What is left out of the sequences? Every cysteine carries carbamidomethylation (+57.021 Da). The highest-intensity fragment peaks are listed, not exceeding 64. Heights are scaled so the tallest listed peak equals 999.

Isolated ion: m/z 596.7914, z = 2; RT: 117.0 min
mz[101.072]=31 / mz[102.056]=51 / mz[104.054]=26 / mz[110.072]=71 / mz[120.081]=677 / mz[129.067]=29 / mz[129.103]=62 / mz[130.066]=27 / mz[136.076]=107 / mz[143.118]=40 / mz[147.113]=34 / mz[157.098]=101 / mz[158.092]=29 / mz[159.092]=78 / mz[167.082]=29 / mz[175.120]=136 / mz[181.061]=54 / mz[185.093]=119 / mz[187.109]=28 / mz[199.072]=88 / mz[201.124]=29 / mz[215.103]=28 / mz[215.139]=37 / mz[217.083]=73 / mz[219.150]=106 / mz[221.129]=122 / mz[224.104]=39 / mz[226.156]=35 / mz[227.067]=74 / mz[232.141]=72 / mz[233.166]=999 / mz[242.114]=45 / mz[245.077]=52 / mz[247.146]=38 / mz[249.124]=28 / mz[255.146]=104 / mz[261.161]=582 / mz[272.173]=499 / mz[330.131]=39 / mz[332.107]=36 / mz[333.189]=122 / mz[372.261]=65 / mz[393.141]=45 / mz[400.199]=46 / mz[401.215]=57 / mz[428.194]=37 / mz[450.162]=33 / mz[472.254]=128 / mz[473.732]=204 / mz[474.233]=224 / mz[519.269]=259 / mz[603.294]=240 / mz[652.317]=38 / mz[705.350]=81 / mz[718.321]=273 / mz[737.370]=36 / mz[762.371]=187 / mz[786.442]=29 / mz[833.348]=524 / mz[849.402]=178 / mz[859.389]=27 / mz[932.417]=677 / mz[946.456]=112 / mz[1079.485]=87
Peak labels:
y1 175.120
y2 272.173
y3 401.215
y4 472.254
y5 603.294
y6 718.321
y7 833.348
y8 932.417
y9 1079.485
b2 261.161
y1-NH3 158.092
y2-NH3 255.146
a2 233.166
internal-VD-CO 187.109
internal-VD 215.103
internal-FV-CO 219.150
internal-FV 247.146
internal-VDD 330.131
immonium E 102.056
immonium M 104.054
immonium F 120.081
Assignment: LFVDDMAEPR, probability 99%
PTMs: none | Chemical formula: C52H81N13O17S | Calculated mass: 1191.5594 Da | Mass error: +7.4 ppm | Intensity explained: 62% | Cleavages seen: 9 of 9 | From protein: Cell cycle and apoptosis regulator protein 2 (CCAR2, Q8N163) | Location: 327-336 | Observed mass: 1191.568 Da
Looks chimeric with: EDPSGWWTGR, 2+, precursor 595.77. Ions: y2 232.141, b2 245.077, y3 333.189, y4 519.269, y5 705.350, y6 762.371, y7 849.402, y8 946.456

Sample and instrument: The origin of the sample is Homo sapiens. The sample: material: colorectal tissue, microdissected cells (FFPE); clinical group: adenoma. These are HCD spectra.